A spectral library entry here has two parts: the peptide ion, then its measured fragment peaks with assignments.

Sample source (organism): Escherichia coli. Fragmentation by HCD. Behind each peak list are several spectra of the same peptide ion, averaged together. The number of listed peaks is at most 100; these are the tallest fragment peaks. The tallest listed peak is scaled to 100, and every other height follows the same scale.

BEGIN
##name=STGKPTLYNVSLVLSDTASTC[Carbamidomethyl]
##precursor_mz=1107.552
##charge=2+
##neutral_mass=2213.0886
MZ         I(rel)     assignment
120.08     13
126.06     7
129.10     42
130.09     6
133.04     15         imm(C(cam))
136.08     34         imm(Y)
138.06     20
147.11     9
159.09     7
161.09     5          a2
162.02     11
168.07     8
171.08     7          b2-18
173.09     7          internal TA
173.13     11
175.12     10
179.05     100        y1
181.10     7          internal PT-18
183.15     9
185.17     7
186.12     44         internal GK
187.11     8          internal VS
189.09     8          b2
197.13     5
199.07     7          internal DT-18
199.11     6          internal PT
204.09     11
204.13     14
211.15     7
214.12     8          internal NV
217.08     9          internal DT
219.04     9
226.12     5
242.11     8
262.09     13         y2-18
270.11     6
278.11     7          internal YN
280.10     72         y2
282.18     8
283.14     7
286.10     13         internal SDT-18
287.17     7          internal TGK
294.18     8          internal PTL-18
298.14     11         internal LSD-18
302.70     11
303.20     9
304.11     11         internal SDT
312.19     6          internal PTL
316.15     15         internal LSD
331.11     31
343.16     7
349.12     13         y3-18
356.19     5          b4-18
357.14     14
367.13     25         y3
374.20     10         b4
399.18     13
417.20     8          internal LSDT
420.15     5          y4-18
438.17     7          y4
462.18     7
475.25     7          internal PTLY
488.23     7
495.22     24
498.25     6
527.21     6
565.80     16         b11-18^2+
569.29     5
572.30     7
574.80     8          b11^2+
589.30     9          internal PTLYN
608.31     15
622.34     10         b12-18^2+
631.35     6          b12^2+
644.38     10
660.37     7
667.38     8          b7-18
685.39     13         b7
688.37     18         internal PTLYNV
707.37     9
731.41     7
848.45     14         b8
870.46     7
962.50     12         b9
987.56     7
1061.56    14         b10
1130.58    8          b11-18
1148.60    8          b11
1261.67    12         b12
1360.75    17         b13
1473.83    8          b14
1474.81    9          b14 isotope
END
Confidence: 0.99

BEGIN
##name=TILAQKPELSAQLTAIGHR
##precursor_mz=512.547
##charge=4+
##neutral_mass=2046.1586
MZ         I(rel)     assignment
141.10     2
142.12     6
143.12     8          internal IG-28
145.10     2          internal TA-28
147.11     4
155.08     9          internal TA-18
157.13     8
159.08     3          internal SA
169.13     8
171.11     3          internal IG
171.15     12
173.09     3          internal TA
173.13     3          internal LS-28
175.12     15         y1
183.08     2
183.11     3          internal LS-18
183.15     19
185.17     3
187.14     100        a2
197.13     7          b2-18
199.11     3          internal PE-28
199.14     5
199.18     6          internal IL-28
200.10     7          internal AQ
200.14     14
201.12     7          internal LS
215.14     24         b2
226.16     3          internal KP
227.10     6          internal PE
227.18     3          internal IL
228.13     4
239.15     4
240.13     5
241.65     2          y4^2+
243.13     3          internal EL
244.17     7
246.16     7
268.17     7
287.14     5          internal SAQ
312.18     3          y2
325.19     3
327.69     3          y6^2+
340.19     4          internal PEL
369.20     21         y3
439.25     3          y8-18^2+
482.28     18         y4
498.26     2          internal PELSA
533.80     3
553.32     26         y5
654.37     40         y6
696.88     5          y13^2+
755.42     2
767.45     19         y7
849.48     2
878.49     3          y8-17
895.51     6          y8
938.53     6
966.55     2          y9
1053.58    2          y10
1067.59    4
END
Confidence: 0.99

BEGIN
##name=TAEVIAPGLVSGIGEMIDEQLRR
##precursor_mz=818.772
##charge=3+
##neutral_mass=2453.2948
MZ         I(rel)     assignment
101.07     2          imm(Q)
102.06     4          imm(E)
103.94     3
103.95     3
103.99     3
104.00     3
120.08     8
129.10     3
136.08     5
145.10     22         a2
147.11     3
155.08     6          b2-18
169.13     3
173.09     40         b2
175.12     18         y1
183.11     4
185.13     2          internal IA
185.16     3
186.12     2
197.13     6
201.09     7          internal AE
201.12     9
204.08     4
215.05     5
215.14     3
216.10     3
226.12     3          internal APG
232.07     23
242.15     2          internal QL
249.12     4
254.15     7
268.13     2
268.17     12         internal PGL
277.12     4
284.12     4          b3-18
284.20     6          internal VIA
288.20     3
302.13     57         b3
311.17     10
311.21     3
320.09     17
324.19     2
331.14     4
332.23     5
339.24     4
342.20     4          y5-18^2+
345.16     3
367.23     8          internal PGLV
373.17     3
373.21     8          a4
383.19     6          b4-18
394.21     2
401.20     25         b4
401.29     4
402.18     7
412.22     4
424.26     2
472.24     4
487.27     6
496.28     4          b5-18
514.29     4          b5
515.27     6
530.33     3
567.32     4          b6-18
572.36     3          y4
643.41     3
683.39     3          y5-18
684.38     3          y5-17
701.41     19         y5
708.87     2          y12^2+
742.48     4
744.46     5
752.38     5          y13^2+
801.92     6          y14^2+
805.98     5
815.50     6
857.51     6
858.49     5
886.97     8          y16^2+
926.49     4          y17-18^2+
926.99     8          y17-17^2+
928.57     2
935.50     100        y17^2+
946.46     3
962.01     5          y18-18^2+
962.51     7          y18-17^2+
971.01     50         y18^2+
986.55     9
999.62     6
1027.56    43         y19^2+
1077.09    12         y20^2+
1098.69    3
1117.59    11
1141.61    6          y21^2+
1169.59    6
1199.72    2
1204.62    18
1317.70    4
1414.82    4
1486.73    3          y13-17
END
Confidence: 0.99